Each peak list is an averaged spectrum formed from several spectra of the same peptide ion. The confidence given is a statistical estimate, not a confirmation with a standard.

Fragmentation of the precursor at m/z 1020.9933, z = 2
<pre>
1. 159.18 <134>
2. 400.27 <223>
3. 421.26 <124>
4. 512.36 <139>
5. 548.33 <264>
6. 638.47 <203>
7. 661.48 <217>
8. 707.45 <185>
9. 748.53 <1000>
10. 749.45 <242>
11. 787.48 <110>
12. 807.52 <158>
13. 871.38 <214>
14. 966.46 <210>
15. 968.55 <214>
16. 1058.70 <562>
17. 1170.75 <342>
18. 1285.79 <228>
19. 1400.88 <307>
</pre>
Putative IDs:
1. SM[Oxidation]GYGEDDLPLVSLQSVSK (0.90)
Mods: oxidation on M2 | Backbone bonds with an ion: 7 of 18 | Order not fixed by the main ion series: S1-G5, L9-V12, Q15-K19
Annotation: y7+ at 748.53, y11+ at 1170.75, y13+ at 1400.88, y5+ at 548.33, y7+ 13C at 749.45, y12+ at 1285.79, y6+ at 661.48, b8+ at 871.38, y18-H2O++ at 968.55, b9-H2O+ at 966.46, b5+ at 512.36

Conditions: Organism(s): Zea mays. Ion dissociation was performed by HCD. Low-resolution MS/MS; allow 0.5 m/z on fragment masses.